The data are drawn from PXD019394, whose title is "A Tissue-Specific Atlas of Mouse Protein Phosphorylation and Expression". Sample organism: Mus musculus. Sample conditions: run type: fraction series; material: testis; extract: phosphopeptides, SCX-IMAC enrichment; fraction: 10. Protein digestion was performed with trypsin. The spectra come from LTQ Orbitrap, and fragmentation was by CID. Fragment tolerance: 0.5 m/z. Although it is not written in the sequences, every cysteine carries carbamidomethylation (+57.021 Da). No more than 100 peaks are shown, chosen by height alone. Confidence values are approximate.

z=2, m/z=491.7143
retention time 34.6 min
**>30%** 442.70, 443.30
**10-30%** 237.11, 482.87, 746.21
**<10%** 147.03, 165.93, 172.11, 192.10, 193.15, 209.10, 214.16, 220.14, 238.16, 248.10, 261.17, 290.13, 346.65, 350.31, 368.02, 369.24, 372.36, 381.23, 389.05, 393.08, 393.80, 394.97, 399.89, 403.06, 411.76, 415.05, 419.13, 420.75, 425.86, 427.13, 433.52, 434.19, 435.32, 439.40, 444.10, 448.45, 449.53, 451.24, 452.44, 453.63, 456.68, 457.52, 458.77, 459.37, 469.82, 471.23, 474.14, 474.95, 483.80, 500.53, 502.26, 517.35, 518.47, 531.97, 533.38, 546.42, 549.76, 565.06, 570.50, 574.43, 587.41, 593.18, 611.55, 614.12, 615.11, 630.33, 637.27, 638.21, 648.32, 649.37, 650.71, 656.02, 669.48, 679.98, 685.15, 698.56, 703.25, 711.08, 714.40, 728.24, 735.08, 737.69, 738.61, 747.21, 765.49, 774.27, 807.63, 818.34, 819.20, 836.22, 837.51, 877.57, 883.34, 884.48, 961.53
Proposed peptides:
- VHMT[Phospho]WTK (prob. 98%)
Mods: phosphorylation on T4; Formula: C41H64N11O13PS; Calculated monoisotopic mass: 981.4143 Da; Explained intensity: 60%; Backbone bonds with an ion: 2 of 6; Stretches of unproven order: V1-H2, M3-T4, W5-K7
Interpreted peaks: 442.70 [precursor-H3PO4^2+]; 746.21 [y5]; 237.11 [b2]; 482.87 [precursor-H2O^2+]; 648.32 [y5-H3PO4]; 220.14 [b2-NH3]; 747.21 [y5 M+1]; 434.19 [y3]; 649.37 [y5-H3PO4 M+1]; 435.32 [y3 M+1]